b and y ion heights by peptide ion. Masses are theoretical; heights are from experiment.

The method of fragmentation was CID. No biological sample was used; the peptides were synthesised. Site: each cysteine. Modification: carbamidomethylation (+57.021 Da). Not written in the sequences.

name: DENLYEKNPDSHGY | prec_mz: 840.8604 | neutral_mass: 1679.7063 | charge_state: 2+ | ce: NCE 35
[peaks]
245.077: 6.0 [b2]
359.120: 30.0 [b3]
376.162: 17.0 [y3]
446.706: 1.0 [b7++]
459.209: 1.0 [y8++]
463.194: 38.0 [y4]
472.204: 29.0 [b4]
503.727: 4.0 [b8++]
523.731: 2.0 [y9++]
552.254: 1.0 [b9++]
578.221: 7.0 [y5]
605.262: 8.0 [y10++]
609.767: 2.0 [b10++]
635.267: 18.0 [b5]
653.283: 3.0 [b11++]
661.804: 15.0 [y11++]
675.273: 100.0 [y6]
718.826: 60.0 [y12++]
721.813: 50.0 [b12++]
750.323: 53.0 [b13++]
764.310: 25.0 [b6]
783.347: 55.0 [y13++]
789.316: 79.0 [y7]
892.405: 10.0 [b7]
917.411: 79.0 [y8]
1006.448: 62.0 [b8]
1046.454: 80.0 [y9]
1103.500: 6.0 [b9]
1209.517: 91.0 [y10]
1218.527: 72.0 [b10]
1305.559: 24.0 [b11]
1322.601: 9.0 [y11]
1436.644: 2.0 [y12]

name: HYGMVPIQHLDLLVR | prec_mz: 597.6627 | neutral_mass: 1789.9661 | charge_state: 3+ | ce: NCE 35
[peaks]
250.681: 5.0 [y4++]
274.187: 4.0 [y2]
301.130: 22.0 [b2]
343.160: 5.0 [b6++]
358.151: 2.0 [b3]
387.271: 4.0 [y3]
399.702: 1.0 [b7++]
433.266: 19.0 [y7++]
489.191: 9.0 [b4]
497.296: 3.0 [y8++]
500.355: 11.0 [y4]
532.261: 29.0 [b9++]
553.838: 3.0 [y9++]
588.260: 45.0 [b5]
602.364: 19.0 [y10++]
615.382: 27.0 [y5]
646.316: 8.0 [b11++]
651.898: 8.0 [y11++]
685.313: 4.0 [b6]
702.858: 5.0 [b12++]
717.419: 6.0 [y12++]
728.466: 21.0 [y6]
745.929: 100.0 [y13++]
759.400: 6.0 [b13++]
798.397: 10.0 [b7]
808.935: 5.0 [b14++]
827.461: 53.0 [y14++]
865.525: 21.0 [y7]
926.455: 15.0 [b8]
993.584: 5.0 [y8]
1063.514: 1.0 [b9]
1203.721: 7.0 [y10]

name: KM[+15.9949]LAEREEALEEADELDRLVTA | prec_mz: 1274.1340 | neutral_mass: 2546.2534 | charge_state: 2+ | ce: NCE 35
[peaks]
559.356: 55.6 [y5]
787.467: 11.1 [y7]
916.510: 100.0 [y8]
979.987: 33.3 [y17++]
1102.574: 22.2 [y10]
1136.569: 11.1 [y20++]
1179.086: 11.1 [b20++]
1210.087: 33.3 [y21++]
1229.610: 22.2 [b21++]
1231.616: 22.2 [y11]
1544.780: 22.2 [y14]
1631.758: 33.3 [b14]
1988.912: 22.2 [b17]